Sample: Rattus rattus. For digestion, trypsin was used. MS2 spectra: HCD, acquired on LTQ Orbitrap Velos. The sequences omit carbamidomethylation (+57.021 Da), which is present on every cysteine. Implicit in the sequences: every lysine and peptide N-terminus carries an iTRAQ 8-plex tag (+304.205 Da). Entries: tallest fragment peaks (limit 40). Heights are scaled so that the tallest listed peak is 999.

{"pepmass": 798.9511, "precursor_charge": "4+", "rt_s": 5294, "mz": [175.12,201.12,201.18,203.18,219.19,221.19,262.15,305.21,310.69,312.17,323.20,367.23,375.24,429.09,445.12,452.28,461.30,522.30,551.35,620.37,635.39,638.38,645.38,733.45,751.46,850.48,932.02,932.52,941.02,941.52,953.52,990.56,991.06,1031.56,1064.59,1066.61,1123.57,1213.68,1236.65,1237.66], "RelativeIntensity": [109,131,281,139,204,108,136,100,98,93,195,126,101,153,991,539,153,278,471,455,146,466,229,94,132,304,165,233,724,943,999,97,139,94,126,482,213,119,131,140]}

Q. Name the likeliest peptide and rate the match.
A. FVSISDLFVPKDLGTDSQIFISR
ID confidence: very strong, 99%

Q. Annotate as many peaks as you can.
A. 175.12 y1, 201.12 int SI, 262.15 y2, 305.21 whole tag, 375.24 y3, 452.28 b1, 522.30 y4, 551.35 b2, 620.37 b3-H2O, 635.39 y5, 638.38 b3, 645.38 int PKD, 733.45 b4-H2O, 751.46 b4, 850.48 y7, 932.02 y14-H2O++, 932.52 y14-NH3++, 941.02 y14++, 941.52 y14++ isotope, 953.52 b6, 990.56 y15++, 991.06 y15++ isotope, 1066.61 b7, 1123.57 y10, 1213.68 b8, 1236.65 y11, 1237.66 y11 isotope